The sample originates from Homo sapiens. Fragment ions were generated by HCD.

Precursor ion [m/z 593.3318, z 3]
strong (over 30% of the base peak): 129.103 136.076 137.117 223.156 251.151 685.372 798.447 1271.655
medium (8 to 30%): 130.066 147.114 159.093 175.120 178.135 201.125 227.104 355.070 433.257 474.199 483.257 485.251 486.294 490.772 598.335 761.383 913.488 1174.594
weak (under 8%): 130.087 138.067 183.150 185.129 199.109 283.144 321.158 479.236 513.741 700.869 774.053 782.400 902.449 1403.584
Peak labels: 175.120 y1+ +R, 485.251 y3+ +FY, 598.335 y4+ +L, 685.372 y5+ +S, 798.447 y6+ +I, 913.488 y7+ +D, 1174.594 y10+ +GGF, 1271.655 y11+ +P, 251.151 b2+ +HL, 433.257 b8++, 490.772 b9++ +D, 321.158 y2-NH3+, 223.156 a2+, 201.125 int. IS, 474.199 int. PGGFD, 136.076 Imm-Y
ID: HLKKPGGFDISLFYR
Estimated probability: 0.99
Calculated mass: 1776.9675 Da | Error: +3.4 ppm | Intensity explained: 57% | Bonds covered: 9 of 14 | Protein match: X-ray repair cross-complementing protein 6 (XRCC6, P12956) | Neutral mass: 1776.974 Da | Residues whose order the peaks leave open: H1-L2, G6-F8, F13-Y14